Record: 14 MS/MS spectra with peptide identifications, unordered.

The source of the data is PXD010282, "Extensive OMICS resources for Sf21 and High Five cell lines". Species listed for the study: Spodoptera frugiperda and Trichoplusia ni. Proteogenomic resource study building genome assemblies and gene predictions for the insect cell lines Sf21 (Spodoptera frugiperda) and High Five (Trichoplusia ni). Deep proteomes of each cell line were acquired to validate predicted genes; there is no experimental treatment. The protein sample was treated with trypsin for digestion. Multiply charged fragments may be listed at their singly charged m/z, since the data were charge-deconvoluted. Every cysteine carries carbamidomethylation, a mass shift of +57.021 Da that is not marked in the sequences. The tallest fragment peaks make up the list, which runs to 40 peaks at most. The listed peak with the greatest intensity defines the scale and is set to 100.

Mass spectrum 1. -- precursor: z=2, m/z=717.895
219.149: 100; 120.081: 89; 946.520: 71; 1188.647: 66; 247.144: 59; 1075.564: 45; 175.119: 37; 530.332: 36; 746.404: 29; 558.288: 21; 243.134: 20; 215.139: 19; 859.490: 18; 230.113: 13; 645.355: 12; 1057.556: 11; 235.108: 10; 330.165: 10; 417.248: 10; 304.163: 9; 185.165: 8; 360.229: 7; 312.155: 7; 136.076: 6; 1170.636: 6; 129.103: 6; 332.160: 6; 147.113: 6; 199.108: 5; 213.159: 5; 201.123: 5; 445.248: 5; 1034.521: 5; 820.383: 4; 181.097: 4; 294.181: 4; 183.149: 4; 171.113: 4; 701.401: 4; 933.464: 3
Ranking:
1) FVLESLTDLLER | secure, 99%
Assigned peaks: 175.119 y1, 304.163 y2, 417.248 y3, 530.332 y4, 645.355 y5, 746.404 y6, 859.490 y7, 946.520 y8, 1075.564 y9, 1188.647 y10, 247.144 b2, 360.229 b3, 1057.556 y9-H2O, 1170.636 y10-H2O, 558.288 b5-H2O, 219.149 a2, 185.165 internal VL-CO, 201.123 internal SL, 213.159 internal VL, 215.139 internal LT, 243.134 internal LE, 312.155 internal LES-H2O, 330.165 internal LES, 120.081 imm. F

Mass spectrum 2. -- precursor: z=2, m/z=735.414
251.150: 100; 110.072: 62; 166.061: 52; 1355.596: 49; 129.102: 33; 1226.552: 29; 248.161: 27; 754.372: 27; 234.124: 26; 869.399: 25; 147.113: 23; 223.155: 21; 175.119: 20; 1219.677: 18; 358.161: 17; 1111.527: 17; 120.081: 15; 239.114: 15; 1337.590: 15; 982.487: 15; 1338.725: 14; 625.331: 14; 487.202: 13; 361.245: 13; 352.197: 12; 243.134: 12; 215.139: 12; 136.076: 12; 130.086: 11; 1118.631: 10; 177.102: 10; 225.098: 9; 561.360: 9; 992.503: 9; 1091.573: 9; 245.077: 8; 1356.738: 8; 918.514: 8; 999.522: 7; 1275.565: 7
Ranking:
1) IHTSLLEDTVITK | secure, 99%
Assigned peaks: 147.113 y1, 248.161 y2, 361.245 y3, 561.360 y5, 918.514 y8, 1118.631 y10, 1219.677 y11, 1356.738 y12, 251.150 b2, 352.197 b3, 129.102 y1-H2O, 130.086 y1-NH3, 1338.725 y12-H2O, 992.503 b9-H2O, 1091.573 b10-H2O, 223.155 a2, 215.139 internal IT, 239.114 internal HT, 243.134 internal LE, 245.077 internal ED, 358.161 internal LED, 110.072 imm. H

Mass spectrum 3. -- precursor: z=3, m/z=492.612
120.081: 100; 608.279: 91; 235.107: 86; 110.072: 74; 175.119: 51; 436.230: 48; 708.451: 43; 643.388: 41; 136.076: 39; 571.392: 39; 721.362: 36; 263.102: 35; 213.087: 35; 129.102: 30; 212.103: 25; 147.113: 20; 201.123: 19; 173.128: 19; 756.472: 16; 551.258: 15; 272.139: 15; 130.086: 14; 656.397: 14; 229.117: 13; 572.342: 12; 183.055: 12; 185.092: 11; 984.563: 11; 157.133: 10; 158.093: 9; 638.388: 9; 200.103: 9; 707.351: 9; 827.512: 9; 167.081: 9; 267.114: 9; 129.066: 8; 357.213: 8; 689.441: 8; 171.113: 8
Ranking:
1) IKDVVTVLGDFNR | secure, 99%
Assigned peaks: 175.119 y1, 436.230 y3, 551.258 y4, 608.279 y5, 721.362 y6, 357.213 b3, 656.397 b6, 158.093 y1-NH3, 638.388 b6-H2O, 120.081 imm. F

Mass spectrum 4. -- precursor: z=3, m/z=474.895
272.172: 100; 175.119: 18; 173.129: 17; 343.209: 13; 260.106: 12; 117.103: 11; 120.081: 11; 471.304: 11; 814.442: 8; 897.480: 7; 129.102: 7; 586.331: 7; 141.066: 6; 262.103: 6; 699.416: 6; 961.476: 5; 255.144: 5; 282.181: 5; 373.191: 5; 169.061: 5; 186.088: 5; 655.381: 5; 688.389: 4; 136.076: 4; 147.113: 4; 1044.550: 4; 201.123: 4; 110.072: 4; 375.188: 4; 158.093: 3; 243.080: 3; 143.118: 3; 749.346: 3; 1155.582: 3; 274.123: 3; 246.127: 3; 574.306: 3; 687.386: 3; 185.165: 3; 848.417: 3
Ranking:
1) ANEFM[Oxidation]DLDKPAR | secure, 98%
Assigned peaks: 175.119 y1, 343.209 y3, 471.304 y4, 586.331 y5, 699.416 y6, 814.442 y7, 961.476 y8, 186.088 b2, 897.480 y8-CH4SO, 1044.550 y9-CH4SO, 169.061 b2-NH3, 158.093 a2, 120.081 imm. F

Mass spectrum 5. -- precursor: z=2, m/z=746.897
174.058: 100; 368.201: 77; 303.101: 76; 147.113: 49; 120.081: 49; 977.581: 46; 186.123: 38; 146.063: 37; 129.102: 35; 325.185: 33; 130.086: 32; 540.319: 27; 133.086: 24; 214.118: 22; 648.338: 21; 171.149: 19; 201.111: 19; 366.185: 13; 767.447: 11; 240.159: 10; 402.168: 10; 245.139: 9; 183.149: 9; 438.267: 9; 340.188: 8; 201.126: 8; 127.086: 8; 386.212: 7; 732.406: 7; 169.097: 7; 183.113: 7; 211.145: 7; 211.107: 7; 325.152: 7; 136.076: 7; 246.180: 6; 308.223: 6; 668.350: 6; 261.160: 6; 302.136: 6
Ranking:
1) [Acetyl]-MEVNPLNIFFVK | secure, 99%
Assigned peaks: 147.113 y1, 246.180 y2, 540.319 y4, 767.447 y6, 977.581 y8, 174.058 b1, 303.101 b2, 402.168 b3, 129.102 y1-H2O, 130.086 y1-NH3, 146.063 a1, 183.149 internal PL-CO, 186.123 internal VN-CO, 211.145 internal PL, 214.118 internal VN, 261.160 internal IF, 325.185 internal NPL, 732.406 internal PLNIFF, 120.081 imm. F

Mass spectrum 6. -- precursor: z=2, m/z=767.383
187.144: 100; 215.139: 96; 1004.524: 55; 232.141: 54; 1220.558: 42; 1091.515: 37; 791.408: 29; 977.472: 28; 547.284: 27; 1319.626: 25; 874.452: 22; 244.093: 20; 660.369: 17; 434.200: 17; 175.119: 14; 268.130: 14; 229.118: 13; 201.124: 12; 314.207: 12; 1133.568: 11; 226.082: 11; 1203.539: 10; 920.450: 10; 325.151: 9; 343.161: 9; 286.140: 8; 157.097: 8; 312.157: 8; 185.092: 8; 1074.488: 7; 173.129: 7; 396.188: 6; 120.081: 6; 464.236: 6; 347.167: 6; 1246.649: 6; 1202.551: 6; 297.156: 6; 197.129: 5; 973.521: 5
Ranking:
1) TLVENGEMILSDGR | secure, 99%
Assigned peaks: 175.119 y1, 232.141 y2, 347.167 y3, 434.200 y4, 547.284 y5, 660.369 y6, 791.408 y7, 920.450 y8, 977.472 y9, 1091.515 y10, 1220.558 y11, 1319.626 y12, 215.139 b2, 314.207 b3, 1074.488 y10-NH3, 1202.551 y11-H2O, 1203.539 y11-NH3, 197.129 b2-H2O, 187.144 a2, 173.129 internal LS-CO, 201.124 internal LS, 226.082 internal EN-H2O, 229.118 internal VE, 244.093 internal EN, 325.151 internal VEN-H2O, 343.161 internal VEN

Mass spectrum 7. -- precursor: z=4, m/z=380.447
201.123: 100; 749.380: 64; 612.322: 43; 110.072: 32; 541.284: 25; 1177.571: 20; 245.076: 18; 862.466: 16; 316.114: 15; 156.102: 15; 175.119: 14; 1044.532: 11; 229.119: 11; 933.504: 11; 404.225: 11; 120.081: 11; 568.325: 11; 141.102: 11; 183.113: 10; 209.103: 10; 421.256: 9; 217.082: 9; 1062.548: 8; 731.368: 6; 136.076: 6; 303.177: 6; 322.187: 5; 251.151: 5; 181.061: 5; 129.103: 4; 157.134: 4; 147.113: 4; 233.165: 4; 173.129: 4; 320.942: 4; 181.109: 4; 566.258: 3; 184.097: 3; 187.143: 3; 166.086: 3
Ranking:
1) DIIDEALHAHTQR | secure, 99%
Assigned peaks: 175.119 y1, 303.177 y2, 404.225 y3, 541.284 y4, 612.322 y5, 749.380 y6, 862.466 y7, 933.504 y8, 1062.548 y9, 1177.571 y10, 229.119 b2, 731.368 y6-H2O, 1044.532 y9-H2O, 201.123 a2, 181.109 internal HA-CO, 209.103 internal HA, 217.082 internal DE-CO, 245.076 internal DE, 251.151 internal LH, 316.114 internal DEA, 322.187 internal ALH, 110.072 imm. H

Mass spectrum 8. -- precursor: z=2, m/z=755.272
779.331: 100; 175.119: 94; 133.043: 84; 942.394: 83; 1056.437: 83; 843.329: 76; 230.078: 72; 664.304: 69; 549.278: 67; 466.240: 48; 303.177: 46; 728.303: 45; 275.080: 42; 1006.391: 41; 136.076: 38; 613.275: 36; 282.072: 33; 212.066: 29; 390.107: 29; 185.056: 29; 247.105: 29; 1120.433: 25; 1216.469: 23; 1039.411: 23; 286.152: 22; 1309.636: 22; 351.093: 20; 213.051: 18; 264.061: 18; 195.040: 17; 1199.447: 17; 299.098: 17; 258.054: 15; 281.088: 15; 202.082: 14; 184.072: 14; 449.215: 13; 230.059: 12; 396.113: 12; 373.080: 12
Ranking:
1) DNCNYDDM[Oxidation]YQR | secure, 99%
Assigned peaks: 175.119 y1, 303.177 y2, 466.240 y3, 613.275 y4, 728.303 y5, 843.329 y6, 1006.391 y7, 1120.433 y8, 230.078 b2, 390.107 b3, 286.152 y2-NH3, 449.215 y3-NH3, 549.278 y4-CH4SO, 664.304 y5-CH4SO, 779.331 y6-CH4SO, 942.394 y7-CH4SO, 1056.437 y8-CH4SO, 1216.469 y9-CH4SO, 212.066 b2-H2O, 213.051 b2-NH3, 373.080 b3-NH3, 202.082 a2, 275.080 internal NC, 133.043 imm. C(cam), 136.076 imm. Y

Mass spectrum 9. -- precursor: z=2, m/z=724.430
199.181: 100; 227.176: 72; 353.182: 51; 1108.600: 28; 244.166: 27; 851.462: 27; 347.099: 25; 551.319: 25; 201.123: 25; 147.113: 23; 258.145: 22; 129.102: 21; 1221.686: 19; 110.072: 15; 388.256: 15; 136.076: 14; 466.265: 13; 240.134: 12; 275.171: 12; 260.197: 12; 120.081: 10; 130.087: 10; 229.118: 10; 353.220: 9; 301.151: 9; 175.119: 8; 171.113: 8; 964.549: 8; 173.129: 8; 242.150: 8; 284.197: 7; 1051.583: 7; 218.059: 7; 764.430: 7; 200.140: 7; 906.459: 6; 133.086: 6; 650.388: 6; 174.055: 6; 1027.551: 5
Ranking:
1) ILLGSISNVYLQK | secure, 99%
Assigned peaks: 147.113 y1, 275.171 y2, 388.256 y3, 551.319 y4, 650.388 y5, 764.430 y6, 851.462 y7, 964.549 y8, 1051.583 y9, 1108.600 y10, 1221.686 y11, 227.176 b2, 129.102 y1-H2O, 130.087 y1-NH3, 258.145 y2-NH3, 199.181 a2, 171.113 internal LG, 173.129 internal SI-CO, 201.123 internal SI, 242.150 internal LQ, 284.197 internal LLG, 301.151 internal SNV, 136.076 imm. Y

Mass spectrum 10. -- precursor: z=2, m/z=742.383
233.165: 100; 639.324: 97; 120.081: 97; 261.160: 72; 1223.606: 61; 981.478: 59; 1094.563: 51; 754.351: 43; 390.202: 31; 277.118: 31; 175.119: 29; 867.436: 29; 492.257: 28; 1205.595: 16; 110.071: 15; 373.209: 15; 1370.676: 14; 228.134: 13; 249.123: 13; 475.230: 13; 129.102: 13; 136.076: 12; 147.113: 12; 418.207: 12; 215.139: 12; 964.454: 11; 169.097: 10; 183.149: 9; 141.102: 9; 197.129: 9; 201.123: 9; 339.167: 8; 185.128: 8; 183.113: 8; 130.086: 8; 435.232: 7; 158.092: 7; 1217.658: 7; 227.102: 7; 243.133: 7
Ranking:
1) IFELNLDFGPYR | secure, 99%
Assigned peaks: 175.119 y1, 435.232 y3, 492.257 y4, 639.324 y5, 754.351 y6, 867.436 y7, 981.478 y8, 1094.563 y9, 1223.606 y10, 1370.676 y11, 261.160 b2, 390.202 b3, 158.092 y1-NH3, 418.207 y3-NH3, 475.230 y4-NH3, 964.454 y8-NH3, 1205.595 y10-H2O, 233.165 a2, 215.139 internal EL-CO, 228.134 internal LN, 243.133 internal EL, 249.123 internal FE-CO, 277.118 internal FE, 120.081 imm. F, 136.076 imm. Y

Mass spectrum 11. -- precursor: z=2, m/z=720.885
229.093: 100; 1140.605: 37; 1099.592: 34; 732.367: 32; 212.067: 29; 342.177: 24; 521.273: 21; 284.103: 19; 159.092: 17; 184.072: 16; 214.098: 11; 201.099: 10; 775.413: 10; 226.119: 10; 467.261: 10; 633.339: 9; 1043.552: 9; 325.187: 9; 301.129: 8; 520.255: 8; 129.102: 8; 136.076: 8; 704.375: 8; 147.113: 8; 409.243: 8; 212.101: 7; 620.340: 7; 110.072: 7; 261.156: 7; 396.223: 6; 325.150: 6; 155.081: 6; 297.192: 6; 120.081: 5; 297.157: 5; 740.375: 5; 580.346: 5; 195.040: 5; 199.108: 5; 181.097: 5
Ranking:
1) NNIPGAVAALCVGGK | secure, 99%
Assigned peaks: 147.113 y1, 261.156 y3, 520.255 y5, 633.339 y6, 704.375 y7, 775.413 y8, 1099.592 y12, 229.093 b2, 342.177 b3, 129.102 y1-H2O, 212.067 b2-NH3, 325.150 b3-NH3, 201.099 a2, 155.081 internal PG, 226.119 internal PGA, 325.187 internal NIP, 396.223 internal PGAVA, 467.261 internal PGAVAA

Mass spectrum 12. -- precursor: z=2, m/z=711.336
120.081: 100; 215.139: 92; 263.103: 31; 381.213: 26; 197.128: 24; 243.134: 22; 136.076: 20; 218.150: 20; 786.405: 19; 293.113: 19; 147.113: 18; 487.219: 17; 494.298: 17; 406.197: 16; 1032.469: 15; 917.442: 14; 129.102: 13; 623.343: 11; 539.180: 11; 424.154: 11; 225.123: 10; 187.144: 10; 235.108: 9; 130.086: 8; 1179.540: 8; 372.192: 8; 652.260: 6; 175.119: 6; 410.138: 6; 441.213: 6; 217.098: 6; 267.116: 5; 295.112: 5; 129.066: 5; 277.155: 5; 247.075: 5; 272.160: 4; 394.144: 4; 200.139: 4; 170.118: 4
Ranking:
1) ELFDMYELYAK | secure, 99%
Assigned peaks: 147.113 y1, 218.150 y2, 381.213 y3, 494.298 y4, 623.343 y5, 786.405 y6, 917.442 y7, 1032.469 y8, 1179.540 y9, 243.134 b2, 129.102 y1-H2O, 130.086 y1-NH3, 200.139 y2-H2O, 225.123 b2-H2O, 372.192 b3-H2O, 487.219 b4-H2O, 215.139 a2, 235.108 internal YA, 247.075 internal DM, 263.103 internal FD, 267.116 internal MY-CO, 277.155 internal LY, 293.113 internal YE, 295.112 internal MY, 394.144 internal FDM, 406.197 internal YEL, 410.138 internal DMY, 424.154 internal MYE, 539.180 internal DMYE, 120.081 imm. F, 136.076 imm. Y

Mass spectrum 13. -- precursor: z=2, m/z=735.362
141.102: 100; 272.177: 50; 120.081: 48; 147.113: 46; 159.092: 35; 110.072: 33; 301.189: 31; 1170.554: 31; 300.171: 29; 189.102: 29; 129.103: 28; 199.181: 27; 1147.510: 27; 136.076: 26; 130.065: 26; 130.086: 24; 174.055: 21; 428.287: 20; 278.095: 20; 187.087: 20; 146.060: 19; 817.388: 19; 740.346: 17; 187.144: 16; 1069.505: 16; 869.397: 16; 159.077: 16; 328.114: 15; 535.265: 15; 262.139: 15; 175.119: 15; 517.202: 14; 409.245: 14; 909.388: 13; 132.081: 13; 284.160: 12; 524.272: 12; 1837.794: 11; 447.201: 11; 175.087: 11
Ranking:
1) IWTSIESEDYVK | secure, 99%
Assigned peaks: 147.113 y1, 409.245 y3, 524.272 y4, 740.346 y6, 869.397 y7, 1069.505 y9, 1170.554 y10, 300.171 b2, 129.103 y1-H2O, 130.086 y1-NH3, 272.177 a2, 136.076 imm. Y, 159.092 imm. W

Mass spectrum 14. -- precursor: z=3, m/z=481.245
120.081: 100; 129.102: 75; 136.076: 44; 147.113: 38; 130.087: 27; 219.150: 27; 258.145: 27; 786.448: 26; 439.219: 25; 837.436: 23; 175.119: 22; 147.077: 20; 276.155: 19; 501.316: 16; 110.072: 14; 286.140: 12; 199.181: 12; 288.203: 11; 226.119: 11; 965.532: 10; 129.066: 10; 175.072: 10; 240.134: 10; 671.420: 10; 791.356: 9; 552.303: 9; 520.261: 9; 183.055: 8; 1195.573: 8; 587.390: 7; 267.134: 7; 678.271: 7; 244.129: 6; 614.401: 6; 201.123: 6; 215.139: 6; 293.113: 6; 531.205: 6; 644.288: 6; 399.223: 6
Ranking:
1) VFDDKGDIIYEK | secure, 99%
Assigned peaks: 147.113 y1, 276.155 y2, 439.219 y3, 552.303 y4, 837.436 y7, 965.532 y8, 129.102 y1-H2O, 130.087 y1-NH3, 258.145 y2-H2O, 219.150 a2, 244.129 internal DK, 286.140 internal GDI, 293.113 internal YE, 399.223 internal GDII, 120.081 imm. F, 136.076 imm. Y